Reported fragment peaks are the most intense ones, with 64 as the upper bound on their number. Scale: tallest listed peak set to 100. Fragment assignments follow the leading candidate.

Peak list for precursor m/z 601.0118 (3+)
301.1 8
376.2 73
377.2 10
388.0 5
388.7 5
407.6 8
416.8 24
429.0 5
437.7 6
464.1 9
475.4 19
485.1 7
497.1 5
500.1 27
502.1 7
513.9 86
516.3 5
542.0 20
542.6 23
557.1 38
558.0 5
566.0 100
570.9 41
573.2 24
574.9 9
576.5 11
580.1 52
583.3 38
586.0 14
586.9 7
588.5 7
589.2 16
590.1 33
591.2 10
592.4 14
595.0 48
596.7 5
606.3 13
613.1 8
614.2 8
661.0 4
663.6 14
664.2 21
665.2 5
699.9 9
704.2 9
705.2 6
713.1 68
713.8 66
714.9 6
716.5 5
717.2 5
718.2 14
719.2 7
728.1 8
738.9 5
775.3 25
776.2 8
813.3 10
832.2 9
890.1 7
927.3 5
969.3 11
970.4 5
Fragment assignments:
376.2 y1
377.2 y1 isotope
388.0 y6^2
437.7 y7^2
464.1 b7^2
475.4 y2
513.9 b8^2
542.6 b9^2
570.9 b10^2
573.2 y3-NH3
580.1 y10^2
586.0 b3
586.9 b3 isotope
590.1 y3
591.2 y3 isotope
595.0 prec-H2O^3
606.3 b11^2
663.6 b12^2 or y12-H2O^2
704.2 b13-H2O^2
713.1 b13^2
718.2 y5
719.2 y5 isotope
775.3 y6
776.2 y6 isotope
813.3 b6
927.3 b7
Top hit: (tmt)-NLEGAVNVGGADVK(tmt) (99%)
Modified residues: a TMT 6/10/11-plex tag on the N-terminus and a TMT 6/10/11-plex tag on K14; Formula: C72[13C]8H135N19[15N]2O25; Calculated mass: 1800.0147 Da; Precursor error: -0.6 ppm; Share of listed intensity explained: 53%; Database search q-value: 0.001; Protein's organism: Mus musculus; Neutral mass: 1800.014 Da; Order not shown by the fragments: N1-E3, A5-V6

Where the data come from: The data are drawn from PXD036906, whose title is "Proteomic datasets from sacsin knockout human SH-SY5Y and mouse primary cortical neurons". Species: Mus musculus. The proteins underwent trypsin digestion. Ions fragmented via CID. MS2 resolution: low (0.5 m/z tolerance).